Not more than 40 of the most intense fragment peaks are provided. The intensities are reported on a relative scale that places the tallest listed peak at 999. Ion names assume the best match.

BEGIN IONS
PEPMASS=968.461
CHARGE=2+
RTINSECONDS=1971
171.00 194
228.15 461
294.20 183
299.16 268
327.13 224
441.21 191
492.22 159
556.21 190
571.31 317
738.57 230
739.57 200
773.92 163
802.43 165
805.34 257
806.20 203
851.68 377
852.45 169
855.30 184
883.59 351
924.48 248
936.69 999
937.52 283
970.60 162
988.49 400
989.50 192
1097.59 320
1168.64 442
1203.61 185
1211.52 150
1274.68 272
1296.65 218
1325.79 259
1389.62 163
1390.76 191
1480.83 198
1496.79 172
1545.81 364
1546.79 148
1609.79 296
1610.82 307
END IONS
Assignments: 294.20 y(2) +FK, 441.21 y(3) +M[+15.9949], 556.21 y(4) +D, 802.43 y(6) +FV, 988.49 y(8) +GE, 1203.61 y(10) +SK, 1274.68 y(11) +A, 1389.62 y(12) +D, 1609.79 y(14) +GY, 805.34 y(14)(2+), 883.59 y(16)(2+) +GV, 171.00 b(2) +AV, 228.15 b(3) +G, 327.13 b(4) +V, 299.16 a(4), 989.50 y(8) isotope, 1610.82 y(14) isotope
Top hit: AVGVGYDASKGEFVDM[+15.9949]FK (prob. 99%)
Formula: C87H130N20O28S | Share of listed intensity explained: 41% | Cleavages seen: 11 of 17 | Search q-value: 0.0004 | Neutral mass: 1934.907 Da | Residues whose order the peaks leave open: A1-V2, G5-Y6, S9-K10, G11-E12, F13-V14, F17-K18

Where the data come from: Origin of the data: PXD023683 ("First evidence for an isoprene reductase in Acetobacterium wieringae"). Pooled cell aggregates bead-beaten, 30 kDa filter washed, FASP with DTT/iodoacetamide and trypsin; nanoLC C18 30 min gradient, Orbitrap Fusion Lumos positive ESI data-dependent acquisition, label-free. Conditions of this sample: organism: enrichment culture (Acetobacterium wieringae and Comamonas sp.); material: cells; medium: H2/bicarbonate minimal medium; treatment: no isoprene; time: 10 days. The digestion used trypsin. Which instrument and fragmentation? Orbitrap Fusion Lumos and HCD. Fragment m/z values are accurate only to about 0.5.